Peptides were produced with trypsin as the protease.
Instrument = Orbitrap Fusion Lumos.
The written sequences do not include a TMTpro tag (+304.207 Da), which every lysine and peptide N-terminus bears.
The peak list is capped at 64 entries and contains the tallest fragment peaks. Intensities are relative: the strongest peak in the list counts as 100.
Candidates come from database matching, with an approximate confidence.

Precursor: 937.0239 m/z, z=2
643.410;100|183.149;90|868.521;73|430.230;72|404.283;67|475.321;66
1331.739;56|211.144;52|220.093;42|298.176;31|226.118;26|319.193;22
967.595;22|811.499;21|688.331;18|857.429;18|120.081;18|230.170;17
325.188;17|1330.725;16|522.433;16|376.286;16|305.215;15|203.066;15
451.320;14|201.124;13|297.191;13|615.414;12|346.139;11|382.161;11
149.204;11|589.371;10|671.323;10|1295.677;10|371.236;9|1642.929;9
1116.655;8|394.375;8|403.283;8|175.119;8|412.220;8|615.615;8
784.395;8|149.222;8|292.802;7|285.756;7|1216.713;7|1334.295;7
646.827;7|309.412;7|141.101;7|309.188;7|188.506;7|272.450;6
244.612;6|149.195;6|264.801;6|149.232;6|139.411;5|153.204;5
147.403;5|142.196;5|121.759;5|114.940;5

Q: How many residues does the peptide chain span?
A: 16 residues long.

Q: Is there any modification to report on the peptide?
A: The answer is no.

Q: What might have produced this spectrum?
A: VAPAPAGVFTDIPISN
Estimated probability: 0.99

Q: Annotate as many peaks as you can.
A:
* 120.081 = imm. F
* 183.149 = internal IP-CO
* 201.124 = internal IS
* 203.066 = y2-NH3+
* 211.144 = internal IP
* 220.093 = y2+
* 226.118 = internal PAG
* 298.176 = internal PIS
* 305.215 = cleaved tag
* 325.188 = internal PAGV
* 376.286 = a1+
* 404.283 = b1+
* 412.220 = y4-H2O+
* 430.230 = y4+
* 475.321 = b2+
* 615.414 = a4+
* 643.410 = b4+
* 811.499 = b6+
* 868.521 = b7+
* 967.595 = b8+
* 1330.725 = b11+

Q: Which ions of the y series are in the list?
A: y2 and y4.

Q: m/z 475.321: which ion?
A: It is b2+ at m/z 475.321: the first 2 residues (VA), charge 1+.

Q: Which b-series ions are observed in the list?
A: b1, b2, b4, b6, b7, b8 and b11.